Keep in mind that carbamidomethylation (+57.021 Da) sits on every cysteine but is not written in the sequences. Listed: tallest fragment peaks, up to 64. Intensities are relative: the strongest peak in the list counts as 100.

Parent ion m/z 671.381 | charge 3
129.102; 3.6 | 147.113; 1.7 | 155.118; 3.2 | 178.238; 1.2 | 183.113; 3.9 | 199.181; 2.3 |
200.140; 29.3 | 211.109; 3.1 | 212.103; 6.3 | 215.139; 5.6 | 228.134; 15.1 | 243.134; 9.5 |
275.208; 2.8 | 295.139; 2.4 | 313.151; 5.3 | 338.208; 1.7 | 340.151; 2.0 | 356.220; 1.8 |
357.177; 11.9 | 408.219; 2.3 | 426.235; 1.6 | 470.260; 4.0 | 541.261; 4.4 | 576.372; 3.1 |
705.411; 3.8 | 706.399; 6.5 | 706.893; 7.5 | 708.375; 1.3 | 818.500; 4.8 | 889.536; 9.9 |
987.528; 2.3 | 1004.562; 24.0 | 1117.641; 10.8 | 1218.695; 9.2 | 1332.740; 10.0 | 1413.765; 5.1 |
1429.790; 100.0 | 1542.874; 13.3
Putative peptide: NLELLPNTLDALETSIKK
Reliability: 99%
Other possibilities: none close
Chemical formula: C89H154N22O30 | Calculated mass: 2011.1201 Da | Bonds covered: 14 of 17 | Taxon: Trichoplusia ni
Marked peaks: [(147.113, "y1"), (275.208, "y2"), (576.372, "y5"), (705.411, "y6"), (818.500, "y7"), (889.536, "y8"), (1004.562, "y9"), (1117.641, "y10"), (1218.695, "y11"), (1332.740, "y12"), (1429.790, "y13"), (1542.874, "y14"), (228.134, "b2"), (357.177, "b3"), (470.260, "b4"), (129.102, "y1-H2O"), (987.528, "y9-NH3"), (706.399, "y13-H2O++"), (211.109, "b2-NH3"), (340.151, "b3-NH3"), (200.140, "a2"), (212.103, "int(PN)"), (215.139, "int(TL)"), (243.134, "int(LE)"), (295.139, "int(PNT-H2O)"), (313.151, "int(PNT)"), (338.208, "int(LEL-H2O)"), (356.220, "int(LEL)"), (426.235, "int(LPNT)"), (541.261, "int(PNTLD)")]

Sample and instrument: Species listed for the study: Spodoptera frugiperda and Trichoplusia ni. Recorded for this sample: strain: High Five; material: cells; extract: tryptic peptides, high pH reversed-phase prefractionated; method: MaxQuant Andromeda peak list, HCD FTMS. The protein sample was treated with trypsin for digestion. Fragments with a clear isotope pattern were recalculated as singly charged ions.